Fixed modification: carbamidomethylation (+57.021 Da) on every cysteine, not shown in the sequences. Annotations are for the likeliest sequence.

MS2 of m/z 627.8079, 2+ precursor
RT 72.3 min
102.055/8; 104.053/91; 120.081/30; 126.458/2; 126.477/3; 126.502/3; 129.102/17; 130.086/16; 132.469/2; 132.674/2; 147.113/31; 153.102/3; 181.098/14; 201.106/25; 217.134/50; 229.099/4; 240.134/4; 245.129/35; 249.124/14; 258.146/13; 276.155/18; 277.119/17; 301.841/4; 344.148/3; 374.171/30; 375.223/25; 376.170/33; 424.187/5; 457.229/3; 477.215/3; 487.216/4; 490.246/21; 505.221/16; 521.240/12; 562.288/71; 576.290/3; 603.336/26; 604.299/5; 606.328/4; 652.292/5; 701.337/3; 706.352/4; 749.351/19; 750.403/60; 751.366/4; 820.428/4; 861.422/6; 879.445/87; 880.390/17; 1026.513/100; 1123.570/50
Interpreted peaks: 147.113 y1, 276.155 y2, 375.223 y3, 490.246 y4, 603.336 y5, 750.403 y6, 879.445 y7, 1026.513 y8, 1123.570 y9, 562.288 y9^2, 229.099 b2, 376.170 b3, 880.390 b7, 129.102 y1-H2O, 130.086 y1-NH3, 258.146 y2-H2O, 201.106 a2, 217.134 internal-PF-CO, 245.129 internal-PF, 249.124 internal-FE-CO, 277.119 internal-FE, 374.171 internal-PFE, 424.187 internal-FEF, 457.229 internal-LDVE, 521.240 internal-PFEF, 749.351 internal-PFEFLD, 102.055 immonium E, 104.053 immonium M, 120.081 immonium F
Sequence: MPFEFLDVEK - almost certain, 99%
Modifications: none
Elemental formula: C59H87N11O17S
Precursor mass error: +0.8 ppm
Share of listed intensity explained: 90%
Taxon: Sordaria macrospora
Neutral mass: 1253.601 Da
Residues whose order the peaks leave open: none

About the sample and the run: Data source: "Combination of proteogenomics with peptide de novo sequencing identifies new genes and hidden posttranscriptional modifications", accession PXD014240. Species of origin: Sordaria macrospora. Experimental condition: strain: R19027 (wild type); genotype: wild type; genome: PRJNA391581; material: mycelium; time: 7 days; medium: BMM liquid medium; method: trypsin digestion, pH 8. Digestion of the proteins employed trypsin.